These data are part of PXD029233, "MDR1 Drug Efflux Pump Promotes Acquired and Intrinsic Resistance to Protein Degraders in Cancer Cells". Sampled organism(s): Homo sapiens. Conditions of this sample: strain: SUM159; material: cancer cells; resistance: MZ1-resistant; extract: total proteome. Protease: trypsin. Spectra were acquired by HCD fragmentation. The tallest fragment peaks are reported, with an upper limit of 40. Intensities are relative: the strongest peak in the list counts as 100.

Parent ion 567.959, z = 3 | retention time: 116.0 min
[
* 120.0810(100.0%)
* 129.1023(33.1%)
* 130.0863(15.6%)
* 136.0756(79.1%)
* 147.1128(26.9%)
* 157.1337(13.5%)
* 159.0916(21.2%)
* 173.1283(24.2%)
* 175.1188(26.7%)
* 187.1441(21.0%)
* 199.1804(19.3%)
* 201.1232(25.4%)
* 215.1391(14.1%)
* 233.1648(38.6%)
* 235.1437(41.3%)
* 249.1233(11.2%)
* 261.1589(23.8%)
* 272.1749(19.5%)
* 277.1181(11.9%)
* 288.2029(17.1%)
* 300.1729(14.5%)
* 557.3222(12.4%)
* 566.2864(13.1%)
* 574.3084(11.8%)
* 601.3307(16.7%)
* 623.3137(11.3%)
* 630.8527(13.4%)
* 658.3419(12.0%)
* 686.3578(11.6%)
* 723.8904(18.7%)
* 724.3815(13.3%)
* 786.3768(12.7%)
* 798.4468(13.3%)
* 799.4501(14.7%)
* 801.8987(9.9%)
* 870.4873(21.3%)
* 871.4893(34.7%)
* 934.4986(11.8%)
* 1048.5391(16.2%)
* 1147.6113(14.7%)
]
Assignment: VTDAPHFYGLPSLER (prob. 90%)
PTMs: none
Molecular formula: C78H116N20O23
Organism: Homo sapiens
Ion assignments: 120.08 is imm(F), 136.08 is imm(Y), 173.13 is a2, 175.12 is y1, 201.12 is b2, 601.33 is y5, 658.34 is y11²⁺, 801.90 is y14²⁺, 934.50 is y8